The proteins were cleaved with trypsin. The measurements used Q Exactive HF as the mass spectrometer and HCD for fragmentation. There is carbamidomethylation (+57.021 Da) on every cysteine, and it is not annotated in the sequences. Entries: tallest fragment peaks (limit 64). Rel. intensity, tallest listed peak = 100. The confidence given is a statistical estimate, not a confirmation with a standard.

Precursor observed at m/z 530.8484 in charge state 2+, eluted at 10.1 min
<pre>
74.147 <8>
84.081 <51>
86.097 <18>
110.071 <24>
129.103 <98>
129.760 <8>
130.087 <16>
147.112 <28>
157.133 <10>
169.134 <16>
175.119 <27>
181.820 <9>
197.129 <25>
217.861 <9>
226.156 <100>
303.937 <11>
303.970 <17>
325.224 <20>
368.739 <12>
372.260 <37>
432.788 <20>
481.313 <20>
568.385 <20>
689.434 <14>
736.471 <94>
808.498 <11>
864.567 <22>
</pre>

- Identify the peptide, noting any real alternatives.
  VPKPAPVPKK
Estimated probability: 99%
Also possible: none

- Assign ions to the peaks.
  * 84.08 = Imm-K-NH3
* 129.10 = y1-H2O
* 130.09 = y1-NH3
* 147.11 = y1
* 169.13 = a2
* 197.13 = b2
* 226.16 = PK internal
* 325.22 = b3
* 368.74 = y7 2+
* 372.26 = y3
* 432.79 = y8 2+
* 481.31 = y9 2+
* 568.39 = y5
* 689.43 = b7
* 736.47 = y7
* 864.57 = y8

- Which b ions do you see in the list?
  b2, b3 and b7.

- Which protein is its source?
  Titin (Ttn, A2ASS6), residues 11083 to 11092.

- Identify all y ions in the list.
  y1, y3, y5, y7, y8 and y9.

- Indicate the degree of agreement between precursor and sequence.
  theoretical_mz=530.8475; error=+1.7 ppm.